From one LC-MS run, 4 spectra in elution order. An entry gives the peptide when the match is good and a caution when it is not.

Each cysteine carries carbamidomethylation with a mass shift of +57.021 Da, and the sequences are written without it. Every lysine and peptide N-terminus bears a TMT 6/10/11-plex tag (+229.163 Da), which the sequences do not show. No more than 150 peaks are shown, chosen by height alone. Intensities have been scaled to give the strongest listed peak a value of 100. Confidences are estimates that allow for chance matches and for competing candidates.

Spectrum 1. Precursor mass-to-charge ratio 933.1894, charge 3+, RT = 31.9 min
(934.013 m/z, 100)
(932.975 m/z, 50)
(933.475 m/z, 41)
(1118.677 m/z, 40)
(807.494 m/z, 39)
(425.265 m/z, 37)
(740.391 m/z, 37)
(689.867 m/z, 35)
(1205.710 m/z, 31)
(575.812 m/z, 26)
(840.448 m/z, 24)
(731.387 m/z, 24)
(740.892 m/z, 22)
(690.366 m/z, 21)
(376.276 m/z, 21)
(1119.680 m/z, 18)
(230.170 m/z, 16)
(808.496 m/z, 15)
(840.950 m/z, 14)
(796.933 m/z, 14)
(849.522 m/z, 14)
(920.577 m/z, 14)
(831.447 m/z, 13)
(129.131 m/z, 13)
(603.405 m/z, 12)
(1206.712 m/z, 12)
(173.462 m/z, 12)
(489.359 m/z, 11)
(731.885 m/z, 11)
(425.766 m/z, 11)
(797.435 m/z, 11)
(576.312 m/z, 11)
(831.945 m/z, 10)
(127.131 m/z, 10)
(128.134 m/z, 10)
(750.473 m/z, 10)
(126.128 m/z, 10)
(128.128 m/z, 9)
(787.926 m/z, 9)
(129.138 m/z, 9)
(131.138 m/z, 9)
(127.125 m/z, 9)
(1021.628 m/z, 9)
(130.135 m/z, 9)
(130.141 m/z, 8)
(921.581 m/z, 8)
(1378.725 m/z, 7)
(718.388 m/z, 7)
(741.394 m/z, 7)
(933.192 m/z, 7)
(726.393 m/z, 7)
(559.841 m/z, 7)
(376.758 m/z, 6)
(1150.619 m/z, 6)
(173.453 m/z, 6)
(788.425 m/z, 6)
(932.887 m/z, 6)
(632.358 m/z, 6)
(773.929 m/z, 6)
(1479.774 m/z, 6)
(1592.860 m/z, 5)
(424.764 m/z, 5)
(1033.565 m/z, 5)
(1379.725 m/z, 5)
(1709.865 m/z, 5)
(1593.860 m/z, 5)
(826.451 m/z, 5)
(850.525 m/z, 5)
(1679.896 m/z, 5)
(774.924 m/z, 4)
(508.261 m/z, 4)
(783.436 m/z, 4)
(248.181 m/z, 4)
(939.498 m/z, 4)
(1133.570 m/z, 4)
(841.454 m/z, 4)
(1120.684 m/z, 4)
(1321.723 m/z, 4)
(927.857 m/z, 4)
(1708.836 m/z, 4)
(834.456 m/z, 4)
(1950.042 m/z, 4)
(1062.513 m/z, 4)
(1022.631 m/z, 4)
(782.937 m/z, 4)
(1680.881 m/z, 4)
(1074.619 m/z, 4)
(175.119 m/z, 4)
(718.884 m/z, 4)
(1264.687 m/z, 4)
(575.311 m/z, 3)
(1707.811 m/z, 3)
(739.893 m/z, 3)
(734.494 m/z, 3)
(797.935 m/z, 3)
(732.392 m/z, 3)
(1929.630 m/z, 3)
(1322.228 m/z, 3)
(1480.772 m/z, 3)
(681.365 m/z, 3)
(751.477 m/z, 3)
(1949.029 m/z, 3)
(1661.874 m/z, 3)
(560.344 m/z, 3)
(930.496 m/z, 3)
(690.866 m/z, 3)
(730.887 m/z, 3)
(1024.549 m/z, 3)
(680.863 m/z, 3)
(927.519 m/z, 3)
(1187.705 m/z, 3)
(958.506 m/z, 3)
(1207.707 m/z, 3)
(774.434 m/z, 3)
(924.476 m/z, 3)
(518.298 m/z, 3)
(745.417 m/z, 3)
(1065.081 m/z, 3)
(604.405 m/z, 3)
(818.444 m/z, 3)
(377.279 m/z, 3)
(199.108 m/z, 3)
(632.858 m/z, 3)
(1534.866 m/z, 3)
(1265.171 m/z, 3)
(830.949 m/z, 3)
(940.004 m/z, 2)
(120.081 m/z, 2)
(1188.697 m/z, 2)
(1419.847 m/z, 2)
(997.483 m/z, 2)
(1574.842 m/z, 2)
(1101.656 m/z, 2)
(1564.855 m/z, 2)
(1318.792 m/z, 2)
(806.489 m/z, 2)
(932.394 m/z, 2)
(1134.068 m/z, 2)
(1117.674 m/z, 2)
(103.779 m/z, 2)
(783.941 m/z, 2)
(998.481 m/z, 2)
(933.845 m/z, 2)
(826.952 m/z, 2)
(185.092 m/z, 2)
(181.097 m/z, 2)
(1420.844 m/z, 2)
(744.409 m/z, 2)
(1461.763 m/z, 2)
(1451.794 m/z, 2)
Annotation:
m/z 376.276: y1 +K
m/z 489.359: y2 +I
m/z 603.405: y3 +N
m/z 750.473: y4 +F
m/z 807.494: y5 +G
m/z 920.577: y6 +L
m/z 1021.628: y7 +T
m/z 1118.677: y8 +P
m/z 559.841: y8++
m/z 1205.710: y9 +S
m/z 1318.792: y10 +I
m/z 1419.847: y11 +T
m/z 1534.866: y12 +D
m/z 1949.029: y16
m/z 734.494: b2 +KF
m/z 849.522: b3 +N[Deamidated]
m/z 425.265: b3++
m/z 518.298: b5++ +GE
m/z 1150.619: b6 +D
m/z 575.812: b6++
m/z 632.358: b7++ +I
m/z 1378.725: b8 +D
m/z 689.867: b8++
m/z 1479.774: b9 +T
m/z 740.391: b9++
m/z 1592.860: b10 +I
m/z 796.933: b10++
m/z 1679.896: b11 +S
m/z 840.448: b11++
m/z 939.498: b13++ +PT
m/z 1024.549: b15++ +LG
m/z 1101.656: y8-NH3
m/z 1187.705: y9-H2O
m/z 680.863: b8-H2O++
m/z 1461.763: b9-H2O
m/z 731.387: b9-H2O++
m/z 1574.842: b10-H2O
m/z 787.926: b10-H2O++
m/z 1661.874: b11-H2O
m/z 831.447: b11-H2O++
m/z 930.496: b13-H2O++
m/z 1564.855: a10
m/z 927.519: p-NH3+++
m/z 933.192: p+++
m/z 181.097: PT-H2O internal
m/z 185.092: SP internal
m/z 199.108: PT internal
m/z 120.081: F immonium
m/z 230.170: tag ion
m/z 126.128: reporter
m/z 127.125: reporter
m/z 127.131: reporter
m/z 128.128: reporter
m/z 128.134: reporter
m/z 129.131: reporter
m/z 129.138: reporter
m/z 130.135: reporter
m/z 130.141: reporter
m/z 131.138: reporter
m/z 377.279: y1 13C
m/z 425.766: b3++ 13C
m/z 560.344: y8++ 13C
m/z 576.312: b6++ 13C
m/z 604.405: y3 13C
m/z 632.858: b7++ 13C
m/z 681.365: b8-H2O++ 13C
m/z 690.366: b8++ 13C
m/z 690.866: b8++ 13C2
m/z 731.885: b9-H2O++ 13C
m/z 732.392: b9-H2O++ 13C2
m/z 740.892: b9++ 13C
m/z 741.394: b9++ 13C2
m/z 751.477: y4 13C
m/z 788.425: b10-H2O++ 13C
m/z 797.435: b10++ 13C
m/z 797.935: b10++ 13C2
m/z 808.496: y5 13C
m/z 831.945: b11-H2O++ 13C
m/z 840.950: b11++ 13C
m/z 841.454: b11++ 13C2
m/z 850.525: b3 13C
m/z 921.581: y6 13C
m/z 927.857: p-NH3+++ 13C
m/z 940.004: b13++ 13C
m/z 1022.631: y7 13C
m/z 1119.680: y8 13C
m/z 1120.684: y8 13C2
m/z 1206.712: y9 13C
m/z 1207.707: y9 13C2
m/z 1379.725: b8 13C
m/z 1420.844: y11 13C
m/z 1480.772: b9 13C
m/z 1593.860: b10 13C
m/z 1950.042: y16 13C
ID: KFN[Deamidated]GEDIDTISPTLGFNIK (prob. 99%)
Modified residues: deamidation on N3; Error: -1.9 ppm; Intensity explained: 69%; Backbone bonds with an ion: 16 of 18

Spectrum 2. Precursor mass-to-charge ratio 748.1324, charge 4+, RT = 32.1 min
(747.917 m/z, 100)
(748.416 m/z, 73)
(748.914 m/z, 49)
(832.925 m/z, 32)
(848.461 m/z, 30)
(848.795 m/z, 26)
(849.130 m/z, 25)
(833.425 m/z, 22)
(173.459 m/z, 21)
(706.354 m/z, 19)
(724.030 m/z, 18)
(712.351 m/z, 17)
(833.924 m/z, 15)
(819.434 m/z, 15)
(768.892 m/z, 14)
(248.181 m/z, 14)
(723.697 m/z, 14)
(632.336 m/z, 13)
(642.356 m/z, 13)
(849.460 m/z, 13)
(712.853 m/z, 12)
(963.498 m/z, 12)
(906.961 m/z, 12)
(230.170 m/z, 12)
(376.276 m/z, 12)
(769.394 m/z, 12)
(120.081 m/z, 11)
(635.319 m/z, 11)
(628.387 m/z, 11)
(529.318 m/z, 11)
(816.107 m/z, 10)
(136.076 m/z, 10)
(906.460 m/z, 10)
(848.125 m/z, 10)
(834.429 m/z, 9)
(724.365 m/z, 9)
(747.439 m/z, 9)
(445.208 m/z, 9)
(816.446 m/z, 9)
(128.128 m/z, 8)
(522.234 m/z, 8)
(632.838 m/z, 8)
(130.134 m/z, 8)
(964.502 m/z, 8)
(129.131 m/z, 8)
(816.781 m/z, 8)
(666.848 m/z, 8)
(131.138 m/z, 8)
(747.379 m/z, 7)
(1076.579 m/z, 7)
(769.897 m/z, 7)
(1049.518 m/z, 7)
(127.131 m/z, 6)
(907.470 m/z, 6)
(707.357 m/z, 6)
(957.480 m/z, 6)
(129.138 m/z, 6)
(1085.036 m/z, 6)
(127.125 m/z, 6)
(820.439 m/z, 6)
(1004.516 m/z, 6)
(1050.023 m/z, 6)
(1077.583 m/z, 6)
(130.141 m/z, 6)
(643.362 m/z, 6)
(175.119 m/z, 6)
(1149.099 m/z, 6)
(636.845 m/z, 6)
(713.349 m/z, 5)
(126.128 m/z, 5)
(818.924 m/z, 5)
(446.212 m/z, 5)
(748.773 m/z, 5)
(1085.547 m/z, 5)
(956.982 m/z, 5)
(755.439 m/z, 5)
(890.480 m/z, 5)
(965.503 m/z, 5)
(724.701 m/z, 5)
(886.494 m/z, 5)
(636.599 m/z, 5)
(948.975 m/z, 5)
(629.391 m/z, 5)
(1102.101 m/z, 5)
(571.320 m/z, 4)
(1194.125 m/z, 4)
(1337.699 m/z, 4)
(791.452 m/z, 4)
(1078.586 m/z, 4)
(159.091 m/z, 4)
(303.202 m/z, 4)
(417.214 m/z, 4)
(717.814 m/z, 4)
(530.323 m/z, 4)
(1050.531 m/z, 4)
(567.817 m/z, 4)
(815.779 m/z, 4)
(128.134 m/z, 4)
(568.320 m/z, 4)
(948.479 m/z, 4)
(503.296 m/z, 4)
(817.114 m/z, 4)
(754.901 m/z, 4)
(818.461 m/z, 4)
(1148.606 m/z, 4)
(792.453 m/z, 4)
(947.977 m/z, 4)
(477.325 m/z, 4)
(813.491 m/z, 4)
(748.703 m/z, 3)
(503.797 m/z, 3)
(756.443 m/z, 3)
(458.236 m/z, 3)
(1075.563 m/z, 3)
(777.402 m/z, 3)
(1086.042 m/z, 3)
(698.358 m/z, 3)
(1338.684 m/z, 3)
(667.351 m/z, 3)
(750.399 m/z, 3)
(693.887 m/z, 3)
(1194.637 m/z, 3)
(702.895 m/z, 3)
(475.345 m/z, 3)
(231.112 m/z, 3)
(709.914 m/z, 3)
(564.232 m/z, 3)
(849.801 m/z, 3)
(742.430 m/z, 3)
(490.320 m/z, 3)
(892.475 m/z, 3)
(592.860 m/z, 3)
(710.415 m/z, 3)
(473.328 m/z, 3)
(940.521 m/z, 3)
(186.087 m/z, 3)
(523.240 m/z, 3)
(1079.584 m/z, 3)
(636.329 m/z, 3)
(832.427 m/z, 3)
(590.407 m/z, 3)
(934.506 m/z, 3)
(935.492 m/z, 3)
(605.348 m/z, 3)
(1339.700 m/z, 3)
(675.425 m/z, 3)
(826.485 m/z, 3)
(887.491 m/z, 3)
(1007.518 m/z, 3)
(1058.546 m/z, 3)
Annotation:
m/z 175.119: y1 +R
m/z 522.234: y4 +AM[Oxidation]E
m/z 635.319: y5 +L
m/z 706.354: y6 +A
m/z 819.434: y7 +L
m/z 890.480: y8 +A
m/z 1004.516: y9 +N
m/z 1075.563: y10 +A
m/z 503.296: b5++
m/z 567.817: b6++ +E
m/z 632.336: b7++ +E
m/z 712.351: b8++ +C
m/z 768.892: b9++ +L
m/z 832.925: b10++ +Q
m/z 906.460: b11++ +F
m/z 956.982: b12++ +T
m/z 1049.518: b14++ +AN
m/z 1085.036: b15++ +A
m/z 458.236: y4-CH4SO
m/z 571.320: y5-CH4SO
m/z 642.356: y6-CH4SO
m/z 755.439: y7-CH4SO
m/z 940.521: y9-CH4SO
m/z 1058.546: y10-NH3
m/z 947.977: b12-H2O++
m/z 120.081: F immonium
m/z 230.170: tag ion
m/z 126.128: reporter
m/z 127.125: reporter
m/z 127.131: reporter
m/z 128.128: reporter
m/z 128.134: reporter
m/z 129.131: reporter
m/z 129.138: reporter
m/z 130.134: reporter
m/z 130.141: reporter
m/z 131.138: reporter
m/z 503.797: b5++ 13C
m/z 523.240: y4 13C
m/z 568.320: b6++ 13C
m/z 632.838: b7++ 13C
m/z 643.362: y6-CH4SO 13C
m/z 707.357: y6 13C
m/z 712.853: b8++ 13C
m/z 713.349: b8++ 13C2
m/z 756.443: y7-CH4SO 13C
m/z 769.394: b9++ 13C
m/z 769.897: b9++ 13C2
m/z 820.439: y7 13C
m/z 833.425: b10++ 13C
m/z 833.924: b10++ 13C2
m/z 834.429: b10++ 13C3
m/z 906.961: b11++ 13C
m/z 907.470: b11++ 13C2
m/z 948.479: b12-H2O++ 13C
m/z 948.975: b12-H2O++ 13C2
m/z 957.480: b12++ 13C
m/z 1050.023: b14++ 13C
m/z 1050.531: b14++ 13C2
ID: EGMTKEECLQFTANALALAM[Oxidation]ER picked at isotope +2 (prob. 99%)
Modified residues: oxidation on M20; Intensity explained: 38%; Backbone bonds with an ion: 15 of 21

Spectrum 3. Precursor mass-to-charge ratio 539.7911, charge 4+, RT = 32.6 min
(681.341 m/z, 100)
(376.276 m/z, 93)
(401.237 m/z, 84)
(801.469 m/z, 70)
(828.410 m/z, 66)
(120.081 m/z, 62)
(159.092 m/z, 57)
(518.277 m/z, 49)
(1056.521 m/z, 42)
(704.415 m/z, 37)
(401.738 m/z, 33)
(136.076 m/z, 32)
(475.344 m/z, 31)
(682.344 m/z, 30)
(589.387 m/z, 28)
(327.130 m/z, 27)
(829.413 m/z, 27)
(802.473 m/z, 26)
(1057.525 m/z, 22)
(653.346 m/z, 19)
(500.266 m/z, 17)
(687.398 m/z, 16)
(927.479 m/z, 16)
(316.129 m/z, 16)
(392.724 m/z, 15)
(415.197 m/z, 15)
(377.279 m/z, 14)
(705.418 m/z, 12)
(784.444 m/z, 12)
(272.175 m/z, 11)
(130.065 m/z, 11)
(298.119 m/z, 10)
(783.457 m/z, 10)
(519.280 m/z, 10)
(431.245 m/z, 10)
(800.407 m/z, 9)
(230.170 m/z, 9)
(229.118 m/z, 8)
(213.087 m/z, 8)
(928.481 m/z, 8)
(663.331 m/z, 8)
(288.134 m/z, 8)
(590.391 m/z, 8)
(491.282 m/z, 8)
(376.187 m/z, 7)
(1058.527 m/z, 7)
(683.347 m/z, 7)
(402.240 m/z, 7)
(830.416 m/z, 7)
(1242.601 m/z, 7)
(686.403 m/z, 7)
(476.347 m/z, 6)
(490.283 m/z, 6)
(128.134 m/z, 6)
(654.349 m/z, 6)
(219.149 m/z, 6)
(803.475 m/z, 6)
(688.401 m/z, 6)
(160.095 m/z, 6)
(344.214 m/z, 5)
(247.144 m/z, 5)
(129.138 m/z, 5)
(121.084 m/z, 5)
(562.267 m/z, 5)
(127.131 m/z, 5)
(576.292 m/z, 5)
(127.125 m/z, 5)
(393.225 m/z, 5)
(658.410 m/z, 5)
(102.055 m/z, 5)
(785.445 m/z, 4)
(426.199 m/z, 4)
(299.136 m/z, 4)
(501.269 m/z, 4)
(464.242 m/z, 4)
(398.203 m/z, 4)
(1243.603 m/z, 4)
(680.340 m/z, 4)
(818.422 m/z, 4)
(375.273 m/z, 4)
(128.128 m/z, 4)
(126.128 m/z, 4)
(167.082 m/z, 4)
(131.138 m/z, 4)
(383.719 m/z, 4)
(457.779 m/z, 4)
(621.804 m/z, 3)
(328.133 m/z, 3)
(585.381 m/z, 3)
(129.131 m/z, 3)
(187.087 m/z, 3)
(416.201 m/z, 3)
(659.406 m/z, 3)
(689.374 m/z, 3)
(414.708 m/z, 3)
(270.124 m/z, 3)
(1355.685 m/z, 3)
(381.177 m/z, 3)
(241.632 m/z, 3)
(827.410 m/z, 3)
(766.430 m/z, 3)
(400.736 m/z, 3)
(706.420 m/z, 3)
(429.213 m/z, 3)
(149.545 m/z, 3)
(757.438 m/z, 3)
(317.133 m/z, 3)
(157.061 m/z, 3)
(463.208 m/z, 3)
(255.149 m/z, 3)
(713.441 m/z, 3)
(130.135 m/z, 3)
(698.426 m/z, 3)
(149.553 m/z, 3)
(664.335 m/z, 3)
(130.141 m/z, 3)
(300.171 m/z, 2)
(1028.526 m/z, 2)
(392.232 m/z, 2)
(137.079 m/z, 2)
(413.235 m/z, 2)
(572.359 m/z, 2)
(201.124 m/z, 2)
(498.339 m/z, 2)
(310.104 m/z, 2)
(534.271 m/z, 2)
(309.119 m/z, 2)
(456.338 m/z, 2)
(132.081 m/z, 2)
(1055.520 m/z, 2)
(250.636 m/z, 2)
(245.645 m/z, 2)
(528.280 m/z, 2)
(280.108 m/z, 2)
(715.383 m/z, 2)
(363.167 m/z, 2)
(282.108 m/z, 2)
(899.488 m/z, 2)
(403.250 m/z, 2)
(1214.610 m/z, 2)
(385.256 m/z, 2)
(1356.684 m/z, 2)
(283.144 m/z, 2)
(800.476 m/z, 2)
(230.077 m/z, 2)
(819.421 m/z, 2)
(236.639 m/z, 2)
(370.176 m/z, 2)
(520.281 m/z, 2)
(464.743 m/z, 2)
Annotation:
m/z 376.276: y1 +K
m/z 475.344: y2 +V
m/z 589.387: y3 +N
m/z 704.415: y4 +N[Deamidated]
m/z 801.469: y5 +P
m/z 401.237: y5++
m/z 457.779: y6++ +I
m/z 344.214: b1 +N
m/z 431.245: b2 +S
m/z 518.277: b3 +S
m/z 681.341: b4 +Y
m/z 828.410: b5 +F
m/z 927.479: b6 +V
m/z 1056.521: b7 +E
m/z 1242.601: b8 +W
m/z 1355.685: b9 +I
m/z 572.359: y3-NH3
m/z 686.403: y4-H2O
m/z 784.444: y5-NH3
m/z 392.724: y5-NH3++
m/z 413.235: b2-H2O
m/z 500.266: b3-H2O
m/z 663.331: b4-H2O
m/z 403.250: a2
m/z 490.283: a3
m/z 653.346: a4
m/z 899.488: a6
m/z 1028.526: a7
m/z 1214.610: a8
m/z 201.124: VE-CO internal
m/z 213.087: PN[Deamidated] internal
m/z 219.149: FV-CO internal
m/z 229.118: VE internal
m/z 230.077: N[Deamidated]N internal
m/z 247.144: FV internal
m/z 272.175: WI-CO internal
m/z 288.134: EW-CO internal
m/z 298.119: EW-H2O internal
m/z 300.171: WI internal
m/z 316.129: EW internal
m/z 327.130: PN[Deamidated]N internal
m/z 376.187: FVE internal
m/z 415.197: VEW internal
m/z 426.199: PN[Deamidated]NV internal
m/z 429.213: EWI internal
m/z 528.280: VEWI internal
m/z 562.267: FVEW internal
m/z 102.055: E immonium
m/z 120.081: F immonium
m/z 136.076: Y immonium
m/z 159.092: W immonium
m/z 230.170: tag ion
m/z 126.128: reporter
m/z 127.125: reporter
m/z 127.131: reporter
m/z 128.128: reporter
m/z 128.134: reporter
m/z 129.131: reporter
m/z 129.138: reporter
m/z 130.135: reporter
m/z 130.141: reporter
m/z 131.138: reporter
m/z 121.084: F immonium 13C
m/z 137.079: Y immonium 13C
m/z 160.095: W immonium 13C
m/z 317.133: EW internal 13C
m/z 328.133: PN[Deamidated]N internal 13C
m/z 377.279: y1 13C
m/z 393.225: y5-NH3++ 13C
m/z 401.738: y5++ 13C
m/z 402.240: y5++ 13C2
m/z 416.201: VEW internal 13C
m/z 476.347: y2 13C
m/z 501.269: b3-H2O 13C
m/z 519.280: b3 13C
m/z 520.281: b3 13C2
m/z 590.391: y3 13C
m/z 654.349: a4 13C
m/z 664.335: b4-H2O 13C
m/z 682.344: b4 13C
m/z 683.347: b4 13C2
m/z 705.418: y4 13C
m/z 706.420: y4 13C2
m/z 785.445: y5-NH3 13C
m/z 802.473: y5 13C
m/z 803.475: y5 13C2
m/z 829.413: b5 13C
m/z 830.416: b5 13C2
m/z 928.481: b6 13C
m/z 1057.525: b7 13C
m/z 1058.527: b7 13C2
m/z 1243.603: b8 13C
m/z 1356.684: b9 13C
ID: NSSYFVEWIPN[Deamidated]NVK (prob. 98%)
Modified residues: deamidation on N11; Error: -0.1 ppm; Intensity explained: 87%; Backbone bonds with an ion: 13 of 13

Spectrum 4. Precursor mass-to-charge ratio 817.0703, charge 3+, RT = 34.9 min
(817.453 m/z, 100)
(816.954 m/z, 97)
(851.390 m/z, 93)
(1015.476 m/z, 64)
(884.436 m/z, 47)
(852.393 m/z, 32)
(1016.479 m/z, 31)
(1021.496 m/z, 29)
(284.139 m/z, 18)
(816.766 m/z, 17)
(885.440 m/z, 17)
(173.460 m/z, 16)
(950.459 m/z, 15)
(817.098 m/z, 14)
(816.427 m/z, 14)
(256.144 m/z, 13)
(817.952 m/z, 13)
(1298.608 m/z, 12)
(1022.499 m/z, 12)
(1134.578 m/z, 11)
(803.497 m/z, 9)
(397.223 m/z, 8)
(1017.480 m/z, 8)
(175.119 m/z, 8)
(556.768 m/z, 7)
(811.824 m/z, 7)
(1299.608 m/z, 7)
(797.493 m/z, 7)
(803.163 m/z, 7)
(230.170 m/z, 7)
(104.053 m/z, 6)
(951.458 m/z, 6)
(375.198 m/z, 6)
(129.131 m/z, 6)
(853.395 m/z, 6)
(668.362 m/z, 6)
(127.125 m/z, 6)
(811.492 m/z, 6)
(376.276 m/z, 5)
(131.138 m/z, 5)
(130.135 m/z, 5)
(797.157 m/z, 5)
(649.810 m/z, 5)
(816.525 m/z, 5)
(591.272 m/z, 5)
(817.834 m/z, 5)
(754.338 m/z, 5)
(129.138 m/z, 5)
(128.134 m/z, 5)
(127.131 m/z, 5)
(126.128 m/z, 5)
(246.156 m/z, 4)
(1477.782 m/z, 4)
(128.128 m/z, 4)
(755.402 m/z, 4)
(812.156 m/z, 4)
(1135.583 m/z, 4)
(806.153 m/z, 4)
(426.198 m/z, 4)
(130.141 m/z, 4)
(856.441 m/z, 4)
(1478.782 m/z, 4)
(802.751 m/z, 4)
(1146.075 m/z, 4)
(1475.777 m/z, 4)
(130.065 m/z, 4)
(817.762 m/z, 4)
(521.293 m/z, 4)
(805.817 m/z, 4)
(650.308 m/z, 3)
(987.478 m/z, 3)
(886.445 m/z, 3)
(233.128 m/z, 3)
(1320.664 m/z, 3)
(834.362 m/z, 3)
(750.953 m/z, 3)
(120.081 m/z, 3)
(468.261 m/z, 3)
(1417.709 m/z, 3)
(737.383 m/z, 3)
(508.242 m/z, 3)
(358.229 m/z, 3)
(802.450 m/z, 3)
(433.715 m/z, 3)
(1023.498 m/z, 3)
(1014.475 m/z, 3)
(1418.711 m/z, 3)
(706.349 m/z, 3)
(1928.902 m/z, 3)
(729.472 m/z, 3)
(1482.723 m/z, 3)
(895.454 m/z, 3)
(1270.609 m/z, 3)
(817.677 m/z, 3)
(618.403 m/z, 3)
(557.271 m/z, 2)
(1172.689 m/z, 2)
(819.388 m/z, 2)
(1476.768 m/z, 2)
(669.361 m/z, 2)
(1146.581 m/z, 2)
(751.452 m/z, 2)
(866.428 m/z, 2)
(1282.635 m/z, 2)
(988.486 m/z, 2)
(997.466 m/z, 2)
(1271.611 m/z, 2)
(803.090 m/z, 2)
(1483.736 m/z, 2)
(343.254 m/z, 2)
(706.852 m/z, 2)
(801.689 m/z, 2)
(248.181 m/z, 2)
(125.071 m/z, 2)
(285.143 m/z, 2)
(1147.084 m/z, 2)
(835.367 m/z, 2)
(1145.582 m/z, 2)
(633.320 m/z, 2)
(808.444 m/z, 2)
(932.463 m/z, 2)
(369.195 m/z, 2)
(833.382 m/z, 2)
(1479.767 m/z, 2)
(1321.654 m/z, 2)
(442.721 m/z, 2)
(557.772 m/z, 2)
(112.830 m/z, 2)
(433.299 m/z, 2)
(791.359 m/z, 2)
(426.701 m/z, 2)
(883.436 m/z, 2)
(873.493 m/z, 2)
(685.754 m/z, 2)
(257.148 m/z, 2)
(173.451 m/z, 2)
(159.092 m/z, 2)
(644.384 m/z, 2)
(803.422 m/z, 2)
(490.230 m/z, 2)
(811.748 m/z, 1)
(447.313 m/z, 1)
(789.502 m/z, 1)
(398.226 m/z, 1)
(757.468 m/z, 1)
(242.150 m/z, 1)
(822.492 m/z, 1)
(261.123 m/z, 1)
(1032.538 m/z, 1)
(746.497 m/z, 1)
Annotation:
m/z 175.119: y1 +R
m/z 246.156: y2 +A
m/z 375.198: y3 +E
m/z 490.230: y4 +D
m/z 591.272: y5 +T
m/z 754.338: y6 +Y
m/z 851.390: y7 +P
m/z 426.198: y7++
m/z 950.459: y8 +V
m/z 1021.496: y9 +A
m/z 1134.578: y10 +L
m/z 358.229: b1 +Q
m/z 521.293: b2 +Y
m/z 668.362: b3 +F
m/z 884.436: b5 +SE
m/z 1015.476: b6 +M
m/z 833.382: y7-H2O
m/z 834.362: y7-NH3
m/z 737.383: b4-H2O
m/z 866.428: b5-H2O
m/z 997.466: b6-H2O
m/z 856.441: a5
m/z 987.478: a6
m/z 233.128: PY-CO internal
m/z 261.123: PY internal
m/z 104.053: M immonium
m/z 120.081: F immonium
m/z 159.092: W immonium
m/z 230.170: tag ion
m/z 126.128: reporter
m/z 127.125: reporter
m/z 127.131: reporter
m/z 128.128: reporter
m/z 128.134: reporter
m/z 129.131: reporter
m/z 129.138: reporter
m/z 130.135: reporter
m/z 130.141: reporter
m/z 131.138: reporter
m/z 426.701: y7++ 13C
m/z 669.361: b3 13C
m/z 835.367: y7-NH3 13C
m/z 852.393: y7 13C
m/z 853.395: y7 13C2
m/z 885.440: b5 13C
m/z 886.445: b5 13C2
m/z 951.458: y8 13C
m/z 988.486: a6 13C
m/z 1016.479: b6 13C
m/z 1017.480: b6 13C2
m/z 1022.499: y9 13C
m/z 1023.498: y9 13C2
m/z 1135.583: y10 13C
ID: QYFSEMPW[Oxidation]LAVPYTDEAR picked at isotope +1 (prob. 75%) / QYFSEMP[Oxidation]WLAVPYTDEAR picked at isotope +1 (prob. 15%)
The peaks do not settle the modification site.

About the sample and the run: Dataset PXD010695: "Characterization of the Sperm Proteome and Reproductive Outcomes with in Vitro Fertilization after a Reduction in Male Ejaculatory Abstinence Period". The sample was prepared from Homo sapiens. Sample details: material: sperm from semen; clinical group: normal. Proteolysis was carried out with trypsin. The mass spectrometer used was Orbitrap Fusion, with HCD as the fragmentation method.